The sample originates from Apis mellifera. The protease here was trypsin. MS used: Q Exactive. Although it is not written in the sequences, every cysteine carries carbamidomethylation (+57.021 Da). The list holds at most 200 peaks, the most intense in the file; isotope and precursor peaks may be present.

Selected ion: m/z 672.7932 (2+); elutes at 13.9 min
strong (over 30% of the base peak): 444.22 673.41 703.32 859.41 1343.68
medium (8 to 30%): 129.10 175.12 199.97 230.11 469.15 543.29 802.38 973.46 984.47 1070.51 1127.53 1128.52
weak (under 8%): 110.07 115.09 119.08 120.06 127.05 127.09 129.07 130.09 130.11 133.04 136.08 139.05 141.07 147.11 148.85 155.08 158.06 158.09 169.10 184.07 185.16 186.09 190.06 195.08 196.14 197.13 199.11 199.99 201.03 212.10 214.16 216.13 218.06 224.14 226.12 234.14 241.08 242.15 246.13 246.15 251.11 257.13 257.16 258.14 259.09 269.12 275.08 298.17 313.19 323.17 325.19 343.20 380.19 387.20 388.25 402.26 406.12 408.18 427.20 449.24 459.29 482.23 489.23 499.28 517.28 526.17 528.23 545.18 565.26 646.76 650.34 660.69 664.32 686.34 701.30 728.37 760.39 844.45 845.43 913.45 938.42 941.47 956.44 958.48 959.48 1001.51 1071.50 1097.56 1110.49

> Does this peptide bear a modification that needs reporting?
Nope.

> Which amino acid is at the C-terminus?
R = arginine.

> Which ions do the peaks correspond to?
int. GP-CO 127.09; immonium C(cam) 133.04; int. GP 155.08; y_1-NH3 158.09; y_1 175.12; a_2 190.06; int. PN 212.10; b_2 218.06; int. GPN 269.12; b_3 275.08; y_3 387.20; y_4-NH3 427.20; y_4 444.22; b_5-NH3 469.15; b_6-NH3 526.17; y_5 543.29; y_6 703.32; y_7 802.38; y_8 859.41; y_9-NH3 956.44; y_9 973.46; y_10 1070.51; y_11-NH3 1110.49; y_11 1127.53

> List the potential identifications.
GCGPNGVCVGPDR 0.99

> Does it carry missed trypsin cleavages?
None.